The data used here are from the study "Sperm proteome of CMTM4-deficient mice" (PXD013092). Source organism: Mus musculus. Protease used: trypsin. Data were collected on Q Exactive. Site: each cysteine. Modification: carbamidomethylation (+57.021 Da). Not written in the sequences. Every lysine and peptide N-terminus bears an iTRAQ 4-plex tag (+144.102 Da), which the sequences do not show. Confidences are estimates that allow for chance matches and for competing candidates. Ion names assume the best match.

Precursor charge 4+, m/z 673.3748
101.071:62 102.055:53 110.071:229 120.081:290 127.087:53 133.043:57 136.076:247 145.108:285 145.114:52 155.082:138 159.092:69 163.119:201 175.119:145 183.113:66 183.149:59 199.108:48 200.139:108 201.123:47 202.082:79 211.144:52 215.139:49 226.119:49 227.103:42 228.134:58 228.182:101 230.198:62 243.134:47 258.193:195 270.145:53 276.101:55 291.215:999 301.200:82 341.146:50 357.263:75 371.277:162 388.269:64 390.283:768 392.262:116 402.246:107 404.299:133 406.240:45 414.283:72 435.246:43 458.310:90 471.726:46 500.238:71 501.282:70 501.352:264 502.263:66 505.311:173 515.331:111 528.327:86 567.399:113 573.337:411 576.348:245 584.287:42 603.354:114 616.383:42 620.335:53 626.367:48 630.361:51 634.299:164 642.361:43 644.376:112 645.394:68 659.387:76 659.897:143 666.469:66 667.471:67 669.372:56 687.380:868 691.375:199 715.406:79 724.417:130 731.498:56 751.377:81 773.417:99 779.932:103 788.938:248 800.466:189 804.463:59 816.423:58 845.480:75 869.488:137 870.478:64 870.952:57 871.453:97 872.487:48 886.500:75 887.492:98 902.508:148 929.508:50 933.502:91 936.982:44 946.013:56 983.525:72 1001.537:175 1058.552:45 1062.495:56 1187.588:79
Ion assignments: y1 +K at 291.22; y2 +V at 390.28; y3 +D at 505.31; y4 +A at 576.35; y5 +D at 691.38; y6 +I at 804.46; y7 +E at 933.50; y8^2+ +K at 603.35; y9^2+ +L at 659.90; y10^2+ +E at 724.42; y11^2+ +E at 788.94; y12^2+ +I at 845.48; y13^2+ +N at 902.51; y14^2+ +S at 946.01; b1 +I at 258.19; b2 +I at 371.28; b3 +S at 458.31; b4 +N(deam) at 573.34; b5 +N at 687.38; b6 +L at 800.47; b7 +S at 887.49; b8 +N at 1001.54; y10-H2O^2+ at 715.41; y11-H2O^2+ at 779.93; b5-H2O at 669.37; b7-H2O at 869.49; b7-NH3 at 870.48; b8-H2O at 983.53; a1 at 230.20; a5 at 659.39; int. IS-H2O at 183.11; int. NL-CO at 200.14; int. IS at 201.12; int. SN at 202.08; int. IE-CO at 215.14; int. NL at 228.13; int. IE at 243.13; int. KE at 402.25; int. ELK at 515.33; int. KEID at 630.36; int. EELK at 644.38; E immonium at 102.06; intact tag at 145.11
Hits:
1. IISN(deam)NLSNIEELKEIDADVK [0.95]
Modified residues: deamidation on N4
Molecular formula: C109[13C]9H200N27[15N]3O40
Calculated mass: 2689.4751 Da
Error: -1.9 ppm
Explained intensity: 61%
From protein: Pyruvate dehydrogenase E1 component subunit alpha, testis-specific form, mitochondrial (Pdha2, P35487)
Protein positions: 325-344
Order not shown by the fragments: none